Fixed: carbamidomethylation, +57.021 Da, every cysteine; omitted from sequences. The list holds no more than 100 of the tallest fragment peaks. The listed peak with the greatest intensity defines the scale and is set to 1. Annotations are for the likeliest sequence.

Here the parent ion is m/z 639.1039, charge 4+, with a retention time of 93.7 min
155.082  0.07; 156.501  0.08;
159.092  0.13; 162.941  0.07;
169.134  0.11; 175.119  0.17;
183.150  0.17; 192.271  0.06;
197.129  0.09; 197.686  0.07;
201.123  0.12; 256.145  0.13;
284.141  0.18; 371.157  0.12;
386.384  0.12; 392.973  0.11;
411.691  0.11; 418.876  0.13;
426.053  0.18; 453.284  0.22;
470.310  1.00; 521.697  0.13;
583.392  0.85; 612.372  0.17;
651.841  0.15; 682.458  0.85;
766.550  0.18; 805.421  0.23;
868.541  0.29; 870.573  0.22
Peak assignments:
  175.119 y1 +R
  470.310 y4 +PVV
  583.392 y5 +L
  682.458 y6 +V
  868.541 y7 +W
  453.284 y4-NH3
  169.134 internal PV-CO
  197.129 internal PV
  256.145 internal PW-CO
  284.141 internal PW
  159.092 W immonium
Proposed sequence: KVNLGVGAYRTDEGQPWVLPVVR (0.60); alternatively none of these (0.40)

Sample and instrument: Conditions of this sample: organism: Carassius carassius. Enzyme: trypsin. The spectra were recorded on Q Exactive.